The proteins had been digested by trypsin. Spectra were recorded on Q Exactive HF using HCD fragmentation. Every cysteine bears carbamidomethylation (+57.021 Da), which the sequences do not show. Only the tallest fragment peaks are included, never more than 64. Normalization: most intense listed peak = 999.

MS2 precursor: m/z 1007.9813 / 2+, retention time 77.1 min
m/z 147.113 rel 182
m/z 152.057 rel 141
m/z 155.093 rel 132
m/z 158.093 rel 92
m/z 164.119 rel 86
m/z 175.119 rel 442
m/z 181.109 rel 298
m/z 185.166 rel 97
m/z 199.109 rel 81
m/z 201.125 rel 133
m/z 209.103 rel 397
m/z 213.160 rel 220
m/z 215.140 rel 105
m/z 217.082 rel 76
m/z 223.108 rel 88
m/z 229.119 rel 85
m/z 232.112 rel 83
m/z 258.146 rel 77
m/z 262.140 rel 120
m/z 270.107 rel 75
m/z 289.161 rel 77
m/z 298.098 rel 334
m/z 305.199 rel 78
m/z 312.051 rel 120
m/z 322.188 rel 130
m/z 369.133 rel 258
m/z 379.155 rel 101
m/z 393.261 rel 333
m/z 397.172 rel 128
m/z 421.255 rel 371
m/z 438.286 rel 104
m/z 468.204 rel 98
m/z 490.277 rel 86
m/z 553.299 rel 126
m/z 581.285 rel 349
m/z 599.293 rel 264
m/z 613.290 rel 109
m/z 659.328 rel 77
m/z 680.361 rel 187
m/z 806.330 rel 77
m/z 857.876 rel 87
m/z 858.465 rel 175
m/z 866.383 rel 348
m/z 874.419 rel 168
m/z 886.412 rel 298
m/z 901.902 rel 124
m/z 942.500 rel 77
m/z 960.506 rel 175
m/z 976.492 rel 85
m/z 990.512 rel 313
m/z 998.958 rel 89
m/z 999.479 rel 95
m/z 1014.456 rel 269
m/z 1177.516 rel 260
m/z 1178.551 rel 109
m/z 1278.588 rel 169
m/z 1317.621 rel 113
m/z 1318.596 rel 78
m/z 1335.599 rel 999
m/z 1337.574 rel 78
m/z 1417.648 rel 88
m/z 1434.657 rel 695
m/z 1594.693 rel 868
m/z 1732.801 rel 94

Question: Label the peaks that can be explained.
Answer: 175.119 is y1, 289.161 is y2, 599.293 is y4, 886.412 is y7, 1014.456 is y8, 1177.516 is y9, 1278.588 is y10, 1335.599 is y11, 1434.657 is y12, 1594.693 is y13, 866.383 is y14++, 901.902 is y15++, 213.160 is b2, 421.255 is b4, 581.285 is b5, 680.361 is b6, 158.093 is y1-NH3, 1417.648 is y12-NH3, 857.876 is y14-NH3++, 185.166 is a2, 393.261 is a4, 998.958 is parent-H2O++, 999.479 is parent-NH3++, 181.109 is int AH-CO, 209.103 is int AH, 258.146 is int VGT, 298.098 is int HC, 322.188 is int LAH, 369.133 is int AHC, 468.204 is int AHCV

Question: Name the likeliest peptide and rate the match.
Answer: VLAHCVGTYQGTEFYNR
Estimated confidence: 99%

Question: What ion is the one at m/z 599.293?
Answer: m/z 599.293 is y4: the last 4 residues (FYNR), charge 1+.

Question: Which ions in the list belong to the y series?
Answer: y1, y2, y4, y7, y8, y9, y10, y11, y12, y13, y14 and y15.

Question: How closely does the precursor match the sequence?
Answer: Expected m/z 1007.9756; deviation +5.6 ppm.